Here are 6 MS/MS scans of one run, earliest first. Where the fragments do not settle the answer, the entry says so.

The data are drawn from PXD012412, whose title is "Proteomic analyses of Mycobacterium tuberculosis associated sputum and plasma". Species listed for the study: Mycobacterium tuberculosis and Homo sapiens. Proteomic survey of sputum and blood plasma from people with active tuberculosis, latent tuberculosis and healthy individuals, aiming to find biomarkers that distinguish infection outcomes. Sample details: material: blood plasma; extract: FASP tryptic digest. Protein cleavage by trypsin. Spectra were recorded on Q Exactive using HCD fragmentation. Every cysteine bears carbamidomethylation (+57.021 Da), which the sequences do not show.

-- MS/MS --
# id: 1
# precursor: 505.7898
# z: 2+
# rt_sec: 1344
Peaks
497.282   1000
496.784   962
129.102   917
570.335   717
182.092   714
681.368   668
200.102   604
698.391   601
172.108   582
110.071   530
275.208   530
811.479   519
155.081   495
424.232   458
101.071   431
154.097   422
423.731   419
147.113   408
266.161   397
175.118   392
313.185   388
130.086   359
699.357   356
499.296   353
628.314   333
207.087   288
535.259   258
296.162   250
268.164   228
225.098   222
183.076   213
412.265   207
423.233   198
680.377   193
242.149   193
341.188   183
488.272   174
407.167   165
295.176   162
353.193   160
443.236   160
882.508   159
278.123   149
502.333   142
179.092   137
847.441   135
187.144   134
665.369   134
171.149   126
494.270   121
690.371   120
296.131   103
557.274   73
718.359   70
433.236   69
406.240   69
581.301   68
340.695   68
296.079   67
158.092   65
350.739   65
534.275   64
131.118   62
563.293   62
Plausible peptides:
#1 QAIQASHKK, 99%
Molecular formula: C43H75N15O13 | Precursor mass error: -1.8 ppm | Share of listed intensity explained: 77% | Bonds covered: 8 of 8 | Protein: Complement component C6 (C6, P13671) | Neutral mass: 1009.565 Da
Peak annotations: a1 101.071; imm(H) 110.071; y1-H2O 129.102; y1-NH3 130.086; y1 147.113; a2 172.108; b2-H2O 182.092; b2-NH3 183.076; b2 200.102; int SH-H2O 207.087; int SH 225.098; int IQ 242.149; int HK 266.161; y2 275.208; int ASH-H2O 278.123; b3-H2O 295.176; int ASH 296.131; b3-NH3 296.162; b3 313.185; y6-H2O^2+ 340.695; y6-NH3^2+ 341.188; int SHK 353.193; y7^2+ 406.240; y3 412.265; b4-H2O 423.233; b8-H2O^2+ 423.731; int ASHK 424.232; b5-H2O 494.270; p-H2O^2+ 496.784; p-NH3^2+ 497.282; y4 499.296; y5 570.335; b6-H2O 581.301; y6-H2O 680.377; y6-NH3 681.368; y6 698.391; b7-H2O 718.359; y7 811.479; b8-NH3 847.441; y8 882.508

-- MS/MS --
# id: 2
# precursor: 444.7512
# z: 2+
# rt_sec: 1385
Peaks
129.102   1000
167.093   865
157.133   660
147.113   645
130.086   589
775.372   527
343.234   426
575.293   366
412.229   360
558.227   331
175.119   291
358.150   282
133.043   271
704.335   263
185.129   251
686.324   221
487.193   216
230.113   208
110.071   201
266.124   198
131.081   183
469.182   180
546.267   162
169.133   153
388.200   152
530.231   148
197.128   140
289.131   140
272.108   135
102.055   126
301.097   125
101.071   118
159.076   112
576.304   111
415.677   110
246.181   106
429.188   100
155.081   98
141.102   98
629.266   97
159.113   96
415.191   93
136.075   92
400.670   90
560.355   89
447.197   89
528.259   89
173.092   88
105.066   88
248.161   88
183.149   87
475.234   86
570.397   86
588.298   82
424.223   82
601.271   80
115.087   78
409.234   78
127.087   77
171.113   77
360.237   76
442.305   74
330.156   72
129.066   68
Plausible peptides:
#1 ASCKVPVK, 99%
Molecular formula: C38H69N11O11S | Precursor mass error: -2.3 ppm | Share of listed intensity explained: 34% | Bonds covered: 7 of 7 | Protein: Beta-2-glycoprotein 1 (APOH, P02749) | Neutral mass: 887.488 Da
Peak annotations: y1-H2O 129.102; y1-NH3 130.086; a2 131.081; imm(C(cam)) 133.043; y1 147.113; b2 159.076; y2 246.181; b3-H2O 301.097; y3 343.234; int CKV 388.200; y7^2+ 409.234; b4-H2O 429.188; y4 442.305; b4 447.197; int SCKV 475.234; b5-H2O 528.259; b5 546.267; y5 570.397

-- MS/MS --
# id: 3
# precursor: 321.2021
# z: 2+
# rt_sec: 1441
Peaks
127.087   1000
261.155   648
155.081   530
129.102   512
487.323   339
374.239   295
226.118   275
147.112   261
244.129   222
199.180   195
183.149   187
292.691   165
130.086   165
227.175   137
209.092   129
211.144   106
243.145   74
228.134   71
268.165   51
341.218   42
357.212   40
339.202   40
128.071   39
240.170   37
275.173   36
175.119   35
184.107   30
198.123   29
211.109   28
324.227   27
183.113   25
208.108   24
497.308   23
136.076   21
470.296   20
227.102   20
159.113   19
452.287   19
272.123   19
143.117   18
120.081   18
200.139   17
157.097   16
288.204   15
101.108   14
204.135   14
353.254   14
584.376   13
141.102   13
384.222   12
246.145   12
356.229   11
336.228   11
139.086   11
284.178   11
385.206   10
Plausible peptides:
#1 PVAIGGK, 45%
#2 IPAVGGK, 10%
Different peptides fit this precursor.
Neutral mass: 640.390 Da
Peak annotations, assuming the first: imm(K) 101.108; y1-H2O 129.102; y1-NH3 130.086; y1 147.112; y2 204.135; int IGG 228.134; a3 240.170; y3-H2O 243.145; y3-NH3 244.129; y3 261.155; b3 268.165; int VAIG 341.218; y4-H2O 356.229; y4-NH3 357.212; y4 374.239

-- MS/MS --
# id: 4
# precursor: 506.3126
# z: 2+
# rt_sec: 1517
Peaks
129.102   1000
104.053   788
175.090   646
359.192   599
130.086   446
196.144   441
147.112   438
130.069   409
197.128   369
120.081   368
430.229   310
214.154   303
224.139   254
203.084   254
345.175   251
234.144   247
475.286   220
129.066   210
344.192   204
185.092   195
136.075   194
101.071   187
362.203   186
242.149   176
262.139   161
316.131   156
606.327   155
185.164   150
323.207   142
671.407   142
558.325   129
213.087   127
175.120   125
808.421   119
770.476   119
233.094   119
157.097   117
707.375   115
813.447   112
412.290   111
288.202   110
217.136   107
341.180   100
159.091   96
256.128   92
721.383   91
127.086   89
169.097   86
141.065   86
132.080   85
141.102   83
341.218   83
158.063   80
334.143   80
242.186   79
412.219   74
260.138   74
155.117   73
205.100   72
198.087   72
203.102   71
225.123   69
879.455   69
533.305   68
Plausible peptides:
#1 QLVLKAPDK, 99%
Molecular formula: C46H82N12O13 | Precursor mass error: -1.8 ppm | Share of listed intensity explained: 38% | Bonds covered: 7 of 8 | Protein: Alpha-1-antichymotrypsin (SERPINA3, P01011) | Neutral mass: 1010.611 Da
Peak annotations: a1 101.071; y1-H2O 129.102; y1-NH3 130.086; y1 147.112; a2 214.154; b2-H2O 224.139; b2-NH3 225.123; b2 242.149; y2 262.139; b3-H2O 323.207; y3-H2O 341.180; b3 341.218; y3 359.192; y4-H2O 412.219; int VLKA 412.290; y4 430.229; y5 558.325; y6 671.407; y7 770.476
Another precursor seems to contribute: MATTMIQSK, 2+, precursor 505.75. Ions: b2 203.084; y2 234.144; y3 362.203; y4 475.286; y5 606.327; y6 707.375; y7 808.421; y8 879.455

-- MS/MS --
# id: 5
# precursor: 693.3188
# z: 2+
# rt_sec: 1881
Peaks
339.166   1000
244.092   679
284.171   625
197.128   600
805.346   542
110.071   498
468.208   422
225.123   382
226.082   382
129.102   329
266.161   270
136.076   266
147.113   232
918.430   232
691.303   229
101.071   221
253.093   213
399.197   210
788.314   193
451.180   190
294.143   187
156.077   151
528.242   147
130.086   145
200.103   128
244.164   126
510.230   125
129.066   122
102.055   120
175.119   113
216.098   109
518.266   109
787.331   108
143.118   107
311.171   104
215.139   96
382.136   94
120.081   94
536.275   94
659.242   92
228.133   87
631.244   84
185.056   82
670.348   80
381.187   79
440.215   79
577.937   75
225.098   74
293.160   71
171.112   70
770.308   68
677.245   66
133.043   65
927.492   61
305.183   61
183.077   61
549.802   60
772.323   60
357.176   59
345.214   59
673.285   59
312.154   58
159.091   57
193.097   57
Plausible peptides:
#1 [Gln->pyro-Glu]-QLNEINYEDHK, 99%
Molecular formula: C60H88N16O22 | Precursor mass error: -2.1 ppm | Share of listed intensity explained: 77% | Bonds covered: 9 of 10 | Protein: Complement factor B (CFB, P00751) | Neutral mass: 1384.623 Da
Peak annotations: imm(Q) 101.071; imm(E) 102.055; imm(H) 110.071; y1-H2O 129.102; y1-NH3 130.086; imm(Y) 136.076; y1 147.113; a2 197.128; int NE-CO 216.098; int DH-CO 225.098; b2 225.123; int NE-H2O 226.082; int LN 228.133; int NE 244.092; int DH 253.093; y2-H2O 266.161; y2 284.171; a3 311.171; b3 339.166; int LNE 357.176; y3-H2O 381.187; int EDH 382.136; y3 399.197; a4 440.215; b4-NH3 451.180; b4 468.208; y4-H2O 510.230; y4 528.242; y5 691.303; y6-H2O 787.331; y6-NH3 788.314; y6 805.346; y7 918.430

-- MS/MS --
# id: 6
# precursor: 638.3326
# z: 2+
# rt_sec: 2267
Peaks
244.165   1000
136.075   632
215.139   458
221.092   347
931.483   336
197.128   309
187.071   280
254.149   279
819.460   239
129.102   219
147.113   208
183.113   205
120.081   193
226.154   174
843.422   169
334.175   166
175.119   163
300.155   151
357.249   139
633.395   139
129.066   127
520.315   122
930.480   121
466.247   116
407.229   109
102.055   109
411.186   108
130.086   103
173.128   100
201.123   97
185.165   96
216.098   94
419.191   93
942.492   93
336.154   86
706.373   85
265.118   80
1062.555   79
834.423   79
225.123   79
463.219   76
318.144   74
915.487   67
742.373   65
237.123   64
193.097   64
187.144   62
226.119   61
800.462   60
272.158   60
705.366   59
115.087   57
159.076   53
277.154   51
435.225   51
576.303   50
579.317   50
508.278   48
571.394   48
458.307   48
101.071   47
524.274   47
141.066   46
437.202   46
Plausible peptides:
#1 YGLVTYATYPK, 99%
Molecular formula: C62H90N12O17 | Precursor mass error: -3.2 ppm | Share of listed intensity explained: 41% | Bonds covered: 9 of 10 | Protein: Complement factor B (CFB, P00751) | Neutral mass: 1274.651 Da
Peak annotations: y1-H2O 129.102; y1-NH3 130.086; imm(Y) 136.075; y1 147.113; a2 193.097; b2 221.092; y2-H2O 226.154; y2 244.165; int TYA-H2O 318.144; b3 334.175; int TYA 336.154; y3 407.229; int VTYA 435.225; int TYAT 437.202; y4 508.278; y5 579.317; y6 742.373; y7 843.422; y8 942.492